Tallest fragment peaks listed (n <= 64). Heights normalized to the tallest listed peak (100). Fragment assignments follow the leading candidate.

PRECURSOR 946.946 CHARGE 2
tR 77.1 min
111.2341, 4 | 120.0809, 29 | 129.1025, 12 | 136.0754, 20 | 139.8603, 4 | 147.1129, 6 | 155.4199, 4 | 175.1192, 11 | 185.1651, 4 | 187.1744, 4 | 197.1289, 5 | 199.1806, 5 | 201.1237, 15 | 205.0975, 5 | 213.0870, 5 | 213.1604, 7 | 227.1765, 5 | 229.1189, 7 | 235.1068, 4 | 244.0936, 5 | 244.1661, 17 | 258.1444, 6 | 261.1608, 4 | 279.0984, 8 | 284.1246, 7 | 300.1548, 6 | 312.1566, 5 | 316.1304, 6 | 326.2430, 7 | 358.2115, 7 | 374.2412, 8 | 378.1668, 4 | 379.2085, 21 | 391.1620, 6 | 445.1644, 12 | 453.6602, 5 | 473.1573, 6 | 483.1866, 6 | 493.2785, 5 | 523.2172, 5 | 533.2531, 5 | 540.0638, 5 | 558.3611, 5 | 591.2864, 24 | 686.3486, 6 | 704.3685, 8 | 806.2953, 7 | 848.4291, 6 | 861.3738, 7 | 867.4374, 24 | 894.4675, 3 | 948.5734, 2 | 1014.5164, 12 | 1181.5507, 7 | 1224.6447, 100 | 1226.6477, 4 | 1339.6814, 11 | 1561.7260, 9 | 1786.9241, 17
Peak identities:
y10 1224.6447
F immonium 120.0809
y7 867.4374
y5 591.2864
y3 379.2085
Y immonium 136.0754
y8 1014.5164
y1 175.1192
y11 1339.6814
y6 704.3685
int(YD) 279.0984
int(PLF) 358.2115
b8-H2O 861.3738
b3-H2O 316.1304
int(FGYD) 483.1866
b4 391.1620
int(DP) 213.0870
int(GF) 205.0975
int(LF) 261.1608
Shortlist:
  EGFGYDPLFYLPDFGR	99%
Monoisotopic mass: 1891.8781 Da | Matched intensity: 55% | Cleavages seen: 9 of 15 | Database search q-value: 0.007 | Neutral mass: 1891.877 Da | Order taken from the database: E1-G4, P7-L8, P12-D13, F14-G15

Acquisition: Digestion enzyme: trypsin. MS used: Orbitrap Exploris 480.